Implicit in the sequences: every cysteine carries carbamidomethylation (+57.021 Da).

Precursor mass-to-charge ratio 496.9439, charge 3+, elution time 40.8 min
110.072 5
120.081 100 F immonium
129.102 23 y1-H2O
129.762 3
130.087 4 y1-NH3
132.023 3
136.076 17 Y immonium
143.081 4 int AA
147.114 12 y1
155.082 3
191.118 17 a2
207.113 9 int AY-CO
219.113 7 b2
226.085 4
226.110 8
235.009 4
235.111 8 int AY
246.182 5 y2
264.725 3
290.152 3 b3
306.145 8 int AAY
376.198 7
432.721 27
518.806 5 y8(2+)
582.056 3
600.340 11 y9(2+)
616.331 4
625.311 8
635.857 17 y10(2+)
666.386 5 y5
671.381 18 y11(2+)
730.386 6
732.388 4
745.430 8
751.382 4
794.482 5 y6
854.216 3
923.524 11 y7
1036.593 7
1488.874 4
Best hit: FAAYLEKEYKVK (99%)
Mods: none; Mass error: +5.0 ppm; Explained intensity: 71%; Bond coverage: 9 of 11; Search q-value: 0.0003; Taxon: Pogona vitticeps; Observed mass: 1487.810 Da; Order taken from the database: E8-K10

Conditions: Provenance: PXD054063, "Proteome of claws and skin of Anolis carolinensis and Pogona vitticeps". Species in the dataset: Anolis carolinensis and Pogona vitticeps. The study tests whether genes linked to claws (hair keratin homologs and epidermal differentiation complex genes EDYM1 and EDCCs) are expressed as proteins in lizard claws. Claws or claw-bearing toes and skin of the green anole and bearded dragon were compared by shotgun proteomics. Peptides were generated by digestion with trypsin. Mass spectrometer Orbitrap Exploris 480, fragmentation HCD.